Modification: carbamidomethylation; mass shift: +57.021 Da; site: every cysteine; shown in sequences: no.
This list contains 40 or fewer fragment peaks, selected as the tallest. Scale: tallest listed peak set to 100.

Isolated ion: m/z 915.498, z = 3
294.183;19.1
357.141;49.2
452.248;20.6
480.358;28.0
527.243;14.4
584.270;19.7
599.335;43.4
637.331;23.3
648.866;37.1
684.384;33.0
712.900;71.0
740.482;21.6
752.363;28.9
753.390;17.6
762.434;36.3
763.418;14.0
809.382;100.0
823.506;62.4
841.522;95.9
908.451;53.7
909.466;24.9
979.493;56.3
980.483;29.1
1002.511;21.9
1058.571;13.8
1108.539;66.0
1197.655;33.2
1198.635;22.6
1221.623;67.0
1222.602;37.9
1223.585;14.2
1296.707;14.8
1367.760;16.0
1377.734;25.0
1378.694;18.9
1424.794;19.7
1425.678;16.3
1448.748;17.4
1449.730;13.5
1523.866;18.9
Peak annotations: 294.183 [y2] | 452.248 [y4] | 637.331 [y6] | 752.363 [y7] | 809.382 [y8] | 908.451 [y9] | 979.493 [y10] | 1108.539 [y11] | 1221.623 [y12] | 1377.734 [y14] | 1448.748 [y15] | 480.358 [b4] | 740.482 [b6] | 841.522 [b7] | 1197.655 [b11] | 599.335 [b11++] | 1296.707 [b12] | 648.866 [b12++] | 1367.760 [b13] | 684.384 [b13++] | 1424.794 [b14] | 712.900 [b14++] | 1523.866 [b15] | 762.434 [b15++] | 823.506 [b7-H2O] | 357.141 [PGSD internal]
Proposed peptides: {"K(+28.03)PLLPYTPGSDVAGVIEAVGDNASAFK": "85%"}
Modified residues: dimethylation on K1
Formula: C125H198N30O39
Matched intensity: 79%
Bond coverage: 16 of 26
Organism: Homo sapiens

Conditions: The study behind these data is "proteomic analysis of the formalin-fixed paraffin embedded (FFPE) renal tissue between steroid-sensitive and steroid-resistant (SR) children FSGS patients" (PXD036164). Derived from Homo sapiens. Recorded for this sample: material: kidney biopsy, formalin-fixed paraffin-embedded; clinical group: focal segmental glomerulosclerosis (children). Enzyme: trypsin. Note that the data were acquired on Q Exactive HF with HCD fragmentation.